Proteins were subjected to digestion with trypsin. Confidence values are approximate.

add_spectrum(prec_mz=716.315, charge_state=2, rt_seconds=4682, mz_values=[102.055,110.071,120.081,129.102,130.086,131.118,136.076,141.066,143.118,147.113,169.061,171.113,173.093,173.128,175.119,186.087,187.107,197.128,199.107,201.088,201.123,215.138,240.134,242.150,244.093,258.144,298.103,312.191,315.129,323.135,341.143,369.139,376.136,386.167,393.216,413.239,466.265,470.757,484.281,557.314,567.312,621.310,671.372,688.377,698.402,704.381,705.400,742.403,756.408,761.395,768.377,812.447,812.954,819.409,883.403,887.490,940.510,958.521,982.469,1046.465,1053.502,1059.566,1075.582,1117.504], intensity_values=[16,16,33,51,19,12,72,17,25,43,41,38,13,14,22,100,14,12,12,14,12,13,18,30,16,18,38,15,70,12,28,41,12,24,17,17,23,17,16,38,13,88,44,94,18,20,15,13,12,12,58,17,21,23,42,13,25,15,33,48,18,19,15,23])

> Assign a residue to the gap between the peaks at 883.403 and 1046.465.
Delta = 163.062; match: tyrosine (Y) (residue mass 163.063).

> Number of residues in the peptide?
12 amino acid residues.

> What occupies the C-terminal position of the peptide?
Residue: lysine (K).

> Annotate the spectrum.
y1+ at 147.11; y3+ at 393.22; y5+ at 621.31; y6+ at 768.38; y7+ at 883.40; y8+ at 1046.47; y9+ at 1117.50; b2+ at 186.09; b3+ at 315.13; b4+ at 386.17; y1-H2O+ at 129.10; y1-NH3+ at 130.09; y5-CH4SO+ at 557.31; y6-CH4SO+ at 704.38; y7-CH4SO+ at 819.41; y8-CH4SO+ at 982.47; y9-CH4SO+ at 1053.50; b2-NH3+ at 169.06; b3-NH3+ at 298.10; b4-NH3+ at 369.14; EA-CO internal at 173.09; EA internal at 201.09; NE internal at 244.09; PMM[+15.9949] internal at 376.14; imm. E at 102.06; imm. F at 120.08; imm. Y at 136.08

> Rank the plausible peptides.
ANEAYDFPMM[+15.9949]VK
Confidence: 0.85
Runners-up: ANEAYDFPM[+15.9949]MVK - 0.10

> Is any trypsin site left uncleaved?
The peptide contains none.

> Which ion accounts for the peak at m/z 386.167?
It is b4+ at m/z 386.167: the first 4 residues (ANEA), charge 1+.